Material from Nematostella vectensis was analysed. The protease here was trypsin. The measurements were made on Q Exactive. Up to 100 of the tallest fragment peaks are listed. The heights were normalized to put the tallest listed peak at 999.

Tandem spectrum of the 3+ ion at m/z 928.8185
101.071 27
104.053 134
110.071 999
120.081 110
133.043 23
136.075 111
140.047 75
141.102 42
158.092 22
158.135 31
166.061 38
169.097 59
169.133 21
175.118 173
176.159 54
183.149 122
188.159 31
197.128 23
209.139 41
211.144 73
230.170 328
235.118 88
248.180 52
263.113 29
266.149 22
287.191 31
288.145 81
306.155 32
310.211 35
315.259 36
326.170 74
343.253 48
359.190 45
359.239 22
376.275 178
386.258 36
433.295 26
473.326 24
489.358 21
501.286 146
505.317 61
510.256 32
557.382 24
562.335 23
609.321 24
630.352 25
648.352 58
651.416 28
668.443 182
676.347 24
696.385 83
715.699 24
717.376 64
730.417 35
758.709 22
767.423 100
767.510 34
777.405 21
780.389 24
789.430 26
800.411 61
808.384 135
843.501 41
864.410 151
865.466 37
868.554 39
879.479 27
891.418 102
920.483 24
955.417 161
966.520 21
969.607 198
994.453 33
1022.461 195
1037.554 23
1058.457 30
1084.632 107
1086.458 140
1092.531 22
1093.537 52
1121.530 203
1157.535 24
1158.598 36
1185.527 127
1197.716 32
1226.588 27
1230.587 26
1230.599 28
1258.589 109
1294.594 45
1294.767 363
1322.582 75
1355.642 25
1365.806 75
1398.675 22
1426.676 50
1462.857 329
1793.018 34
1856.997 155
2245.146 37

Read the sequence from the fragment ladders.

A precursor at m/z 928.8185 with charge 3+ means a neutral mass of 2783.434 Da.

With water plus a proton (19.018) as the starting point, the y ladder from the C-terminus reads:
y1 175.118: +156.100 = R
y3 359.239: +184.121 = a gap that fits A + L/I (order open)
y ion 668.443: +309.204 = an unassigned stretch
y ion 767.510: +99.067 = V
y ion 868.554: +101.044 = T
y ion 969.607: +101.053 = T
y ion 1084.632: +115.025 = D
y ion 1197.716: +113.084 = L/I
y ion 1294.767: +97.051 = P
y ion 1365.806: +71.039 = A
y ion 1462.857: +97.051 = P
From the last y ion to the intact peptide (MH+): 1321.58 = an unassigned stretch

For the b series, read from the N-terminus and start from a proton (1.007):
b1 287.191: +286.184 = G with the terminal +229.16
b2 386.258: +99.067 = V
b3 501.286: +115.028 = D
b4 648.352: +147.066 = F
b5 808.384: +160.032 = C(+57.02)
b6 955.417: +147.033 = M(+15.99)
b7 1086.458: +131.041 = M
b8 1185.527: +99.069 = V
b9 1322.582: +137.055 = H

That gives [+229.1629]-GVDFC[+57.0215]M[+15.9949]MVHPAPLDTTV<309.204><184.121>R; these steps do not settle the rest. Any L could be I.

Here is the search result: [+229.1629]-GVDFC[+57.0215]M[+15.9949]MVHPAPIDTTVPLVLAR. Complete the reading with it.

The gap of 309.204 is PLV, calculated 309.205.
The gap of 184.121 is LA, calculated 184.121.
The whole peptide comes to 2783.438 Da, against 2783.434 measured.

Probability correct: 0.98
Fragment ions:
immonium M	104.053
immonium H	110.071
immonium F	120.081
immonium C(cam)	133.043
internal PA-CO	141.102
y1-NH3	158.092
internal PA	169.097
internal VP-CO	169.133
y1	175.118
internal PI-CO	183.149
internal VP	197.128
internal PI	211.144
whole tag	230.170
internal HP	235.118
internal PAP	266.149
b1	287.191
internal HPA	306.155
internal VPL	310.211
internal PID	326.170
y3	359.239
b2	386.258
b3	501.286
b4	648.352
y6-NH3	651.416
y6	668.443
y7	767.510
a5	780.389
b5	808.384
y8	868.554
b6-CH4SO	891.418
b6	955.417
y9	969.607
b7-CH4SO	1022.461
a7	1058.457
y10	1084.632
b7	1086.458
b8-CH4SO	1121.530
a8	1157.535
b8	1185.527
y11	1197.716
b9-CH4SO	1258.589
a9	1294.594
y12	1294.767
b9	1322.582
b10-CH4SO	1355.642
y13	1365.806
b11-CH4SO	1426.676
y14	1462.857